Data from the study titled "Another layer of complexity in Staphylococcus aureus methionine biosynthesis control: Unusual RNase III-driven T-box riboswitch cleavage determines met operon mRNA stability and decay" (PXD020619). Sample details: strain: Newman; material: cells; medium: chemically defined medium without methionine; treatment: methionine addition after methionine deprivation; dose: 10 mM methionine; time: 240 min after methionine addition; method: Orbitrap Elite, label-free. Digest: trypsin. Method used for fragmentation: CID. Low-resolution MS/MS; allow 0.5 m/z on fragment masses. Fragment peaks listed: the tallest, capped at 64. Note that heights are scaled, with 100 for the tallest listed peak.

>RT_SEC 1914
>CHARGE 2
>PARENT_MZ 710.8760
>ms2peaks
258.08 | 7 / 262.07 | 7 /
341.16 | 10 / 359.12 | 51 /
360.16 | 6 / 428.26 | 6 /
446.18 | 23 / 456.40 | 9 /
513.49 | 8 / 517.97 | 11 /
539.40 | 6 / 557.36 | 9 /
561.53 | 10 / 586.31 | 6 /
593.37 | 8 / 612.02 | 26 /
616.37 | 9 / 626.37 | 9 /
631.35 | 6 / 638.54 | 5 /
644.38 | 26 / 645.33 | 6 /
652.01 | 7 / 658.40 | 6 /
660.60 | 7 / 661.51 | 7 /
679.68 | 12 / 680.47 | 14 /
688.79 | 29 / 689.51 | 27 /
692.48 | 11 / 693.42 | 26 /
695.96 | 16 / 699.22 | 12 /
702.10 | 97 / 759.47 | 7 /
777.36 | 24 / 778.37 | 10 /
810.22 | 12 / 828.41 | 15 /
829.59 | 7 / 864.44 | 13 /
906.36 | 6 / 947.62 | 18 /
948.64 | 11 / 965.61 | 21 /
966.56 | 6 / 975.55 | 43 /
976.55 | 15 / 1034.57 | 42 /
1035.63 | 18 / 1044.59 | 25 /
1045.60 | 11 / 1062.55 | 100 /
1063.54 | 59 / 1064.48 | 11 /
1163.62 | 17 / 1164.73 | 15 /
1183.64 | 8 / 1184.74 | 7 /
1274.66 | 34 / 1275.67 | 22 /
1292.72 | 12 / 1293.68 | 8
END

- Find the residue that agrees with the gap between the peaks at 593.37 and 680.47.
  Observed difference: 87.10. Matching residue: serine (S). Residue mass: 87.03.

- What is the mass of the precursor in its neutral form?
  Multiplying (m/z − 1.00728) by 2 gives a neutral mass of 1419.737 Da.

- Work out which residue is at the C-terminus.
  Lysine [K].

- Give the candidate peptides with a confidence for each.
  TRVVTSPSFSPDK
Certainty: 0.99

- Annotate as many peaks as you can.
  262.07: y2 +DK, 359.12: y3 +P, 446.18: y4 +S, 593.37: y5 +F, 680.47: y6 +S, 777.36: y7 +P, 864.44: y8 +S, 965.61: y9 +T, 1163.62: y11 +VV, 660.60: y12²⁺ +R, 258.08: b2 +TR, 456.40: b4 +VV, 557.36: b5 +T, 644.38: b6 +S, 828.41: b8 +PS, 975.55: b9 +F, 1062.55: b10 +S, 1274.66: b12 +PD, 759.47: y7-H2O, 539.40: b5-H2O, 626.37: b6-H2O, 1044.59: b10-H2O, 616.37: a6, 1034.57: a10, 341.16: y3-H2O or y6²⁺, 702.10: prec-H2O²⁺, 360.16: y3 13C, 645.33: b6 13C, 778.37: y7 13C, 829.59: b8 13C, 966.56: y9 13C, 976.55: b9 13C, 1045.60: b10-H2O 13C, 1063.54: b10 13C, 1164.73: y11 13C, 1275.67: b12 13C

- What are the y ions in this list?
  y2, y3, y4, y5, y6, y7, y8, y9, y11 and y12.